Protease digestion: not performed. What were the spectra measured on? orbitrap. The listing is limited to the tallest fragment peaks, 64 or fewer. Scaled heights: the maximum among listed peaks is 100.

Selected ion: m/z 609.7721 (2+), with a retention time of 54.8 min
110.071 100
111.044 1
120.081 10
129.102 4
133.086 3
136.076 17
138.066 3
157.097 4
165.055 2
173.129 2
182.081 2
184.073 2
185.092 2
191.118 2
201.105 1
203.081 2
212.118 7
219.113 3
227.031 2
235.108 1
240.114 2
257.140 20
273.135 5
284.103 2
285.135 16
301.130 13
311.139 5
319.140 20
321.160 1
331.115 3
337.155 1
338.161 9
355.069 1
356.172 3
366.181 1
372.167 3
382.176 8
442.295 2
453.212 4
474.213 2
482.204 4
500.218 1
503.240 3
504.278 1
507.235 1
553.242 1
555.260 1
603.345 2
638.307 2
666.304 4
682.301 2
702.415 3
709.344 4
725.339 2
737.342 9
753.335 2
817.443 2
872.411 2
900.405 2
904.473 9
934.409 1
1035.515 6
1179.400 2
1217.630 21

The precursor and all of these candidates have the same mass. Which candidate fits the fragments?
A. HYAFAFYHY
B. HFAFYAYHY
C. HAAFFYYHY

B, peptide HFAFYAYHY. b and y ions matched in the spectrum: 7 for A, 11 for B and 5 for C.

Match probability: 99%
Labelled peaks: 182.081: y(1) +Y, 319.140: y(2) +H, 482.204: y(3) +Y, 553.242: y(4) +A, 934.409: y(7) +AFY, 285.135: b(2) +HF, 356.172: b(3) +A, 503.240: b(4) +F, 666.304: b(5) +Y, 737.342: b(6) +A, 900.405: b(7) +Y, 301.130: y(2)-H2O, 338.161: b(3)-H2O, 257.140: a(2), 638.307: a(5), 709.344: a(6), 872.411: a(7), 191.118: internal FA-CO, 219.113: internal FA, 235.108: internal YA, 311.139: internal FY, 366.181: internal FAF, 372.167: internal AYH, 382.176: internal AFY, 453.212: internal AFYA, 110.071: imm H, 120.081: imm F, 136.076: imm Y
Looks chimeric with: SPMSDVVSREL [z=2] - 185.092: b(2), 504.278: y(4), 603.345: y(5), 702.415: y(6), 817.443: y(7), 904.473: y(8), 1035.515: y(9)